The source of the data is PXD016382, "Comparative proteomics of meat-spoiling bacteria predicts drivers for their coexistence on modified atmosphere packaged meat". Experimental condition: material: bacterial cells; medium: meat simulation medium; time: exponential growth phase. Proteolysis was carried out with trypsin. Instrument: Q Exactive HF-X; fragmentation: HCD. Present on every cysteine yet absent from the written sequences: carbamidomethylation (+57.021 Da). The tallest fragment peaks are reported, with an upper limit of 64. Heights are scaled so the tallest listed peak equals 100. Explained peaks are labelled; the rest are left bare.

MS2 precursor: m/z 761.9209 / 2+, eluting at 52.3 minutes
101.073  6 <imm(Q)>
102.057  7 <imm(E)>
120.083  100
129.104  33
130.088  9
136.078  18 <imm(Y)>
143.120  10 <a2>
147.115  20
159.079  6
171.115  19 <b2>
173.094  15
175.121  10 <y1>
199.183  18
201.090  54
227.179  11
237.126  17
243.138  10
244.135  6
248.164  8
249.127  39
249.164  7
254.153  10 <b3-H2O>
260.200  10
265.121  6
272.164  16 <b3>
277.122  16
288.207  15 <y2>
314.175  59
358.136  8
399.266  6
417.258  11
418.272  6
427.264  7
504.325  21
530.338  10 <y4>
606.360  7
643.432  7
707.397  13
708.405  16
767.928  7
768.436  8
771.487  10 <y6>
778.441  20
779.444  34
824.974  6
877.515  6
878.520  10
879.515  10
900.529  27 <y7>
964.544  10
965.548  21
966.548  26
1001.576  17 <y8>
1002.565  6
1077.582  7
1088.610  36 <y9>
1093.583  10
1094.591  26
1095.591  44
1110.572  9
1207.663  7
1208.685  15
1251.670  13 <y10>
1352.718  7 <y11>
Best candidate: VATYSTEQLLEIR (confidence 99%)
Modifications: none; Calculated mass: 1521.8039 Da; Mass error: +15.3 ppm; Intensity explained: 22%; Source protein: FCD domain-containing protein (RAK27_13080, A0AAW9K8M6)
Probably mixed in: AELIESVATSTGLTK [z=2] - 147.115: y1 | 201.090: b2 | 248.164: y2 | 314.175: b3 | 418.272: y4 | 427.264: b4 | 778.441: y8 | 877.515: y9 | 964.544: y10 | 1093.583: y11